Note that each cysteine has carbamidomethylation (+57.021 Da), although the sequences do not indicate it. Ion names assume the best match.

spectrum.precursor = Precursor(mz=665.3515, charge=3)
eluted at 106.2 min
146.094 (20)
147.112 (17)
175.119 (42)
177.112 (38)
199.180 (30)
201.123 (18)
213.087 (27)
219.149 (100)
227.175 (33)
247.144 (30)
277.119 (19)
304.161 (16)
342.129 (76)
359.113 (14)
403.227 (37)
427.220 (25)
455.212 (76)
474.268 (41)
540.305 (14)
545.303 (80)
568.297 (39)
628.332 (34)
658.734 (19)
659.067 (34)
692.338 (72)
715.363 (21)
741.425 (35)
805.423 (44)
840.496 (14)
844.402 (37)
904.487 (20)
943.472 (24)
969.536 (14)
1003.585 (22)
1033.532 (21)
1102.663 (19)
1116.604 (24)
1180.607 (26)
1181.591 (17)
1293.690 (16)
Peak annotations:
ion	m/z
y1+ +R	175.119
y2+ +E	304.161
y3+ +V	403.227
y4+ +A	474.268
y5+ +A	545.303
y6+ +M(+15.99)	692.338
y7+ +L	805.423
y8+ +V	904.487
y9+ +E	1033.532
y10+ +F	1180.607
y11+ +I	1293.690
b2+ +FV	247.144
y7-CH4SO+	741.425
y8-CH4SO+	840.496
y9-CH4SO+	969.536
y10-CH4SO+	1116.604
a2+	219.149
II-CO internal	199.180
PD internal	213.087
II internal	227.175
FE internal	277.119
PDE internal	342.129
PDEI internal	455.212
PDEII internal	568.297
PDEIIF internal	715.363
What it could be:
#1 FVPDEIIFEVLM(+15.99)AAVER 99%
Modified residues: oxidation on M12
Elemental formula: C92H144N20O27S
Calculated mass: 1993.0231 Da
Error: +4.8 ppm
Intensity explained: 73%
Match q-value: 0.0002
Protein: GTP:AMP phosphotransferase, mitochondrial (Esi_0091_0096, D7G8S6)
Residues: 94-110
Species: Ectocarpus siliculosus
Neutral mass: 1993.033 Da
Order taken from the database: F1-V2, P3-I6

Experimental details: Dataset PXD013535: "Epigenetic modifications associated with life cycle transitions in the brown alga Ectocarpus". The sample comes from Ectocarpus siliculosus. Conditions of this sample: strain: Ec32; material: histones from isolated nuclei; extract: acid-extracted histones, SDS-PAGE gel band, protease digest. Proteolysis: trypsin. MS2 spectra: HCD, acquired on Q Exactive HF-X.